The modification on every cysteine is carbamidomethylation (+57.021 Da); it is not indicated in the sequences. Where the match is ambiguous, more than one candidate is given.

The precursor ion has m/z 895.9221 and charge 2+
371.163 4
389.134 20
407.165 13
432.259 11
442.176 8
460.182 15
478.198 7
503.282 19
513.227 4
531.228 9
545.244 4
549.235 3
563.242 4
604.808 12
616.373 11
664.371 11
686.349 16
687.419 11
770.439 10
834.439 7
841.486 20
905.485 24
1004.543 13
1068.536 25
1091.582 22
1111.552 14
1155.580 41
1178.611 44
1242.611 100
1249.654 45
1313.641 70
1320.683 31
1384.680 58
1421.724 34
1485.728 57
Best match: M[Oxidation]SATAASSYAM[Oxidation]ALADVAK 99%
PTMs: oxidation on M1 and oxidation on M11
Elemental formula: C74H123N19O28S2
Mass error: +3.9 ppm
Intensity explained: 77%
Bonds covered: 10 of 17
Protein's organism: Arabidopsis thaliana
Stretches of unproven order: M1-A3, M11-A12, A14-K18
Fragment annotation: {"407.165": "b4", "460.182": "b5-18", "478.198": "b5", "503.282": "y5", "531.228": "b6-18", "549.235": "b6", "616.373": "y6", "770.439": "y8-64", "834.439": "y8", "905.485": "y9", "1004.543": "y10-64", "1068.536": "y10", "1091.582": "y11-64", "1155.580": "y11", "1178.611": "y12-64", "1242.611": "y12", "1313.641": "y13", "1320.683": "y14-64", "1384.680": "y14", "1421.724": "y15-64", "1485.728": "y15"}

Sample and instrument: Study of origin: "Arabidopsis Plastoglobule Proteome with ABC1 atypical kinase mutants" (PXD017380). The origin of the sample is Arabidopsis thaliana. Proteins were proteolysed with trypsin. Mass spectrometer: Q Exactive.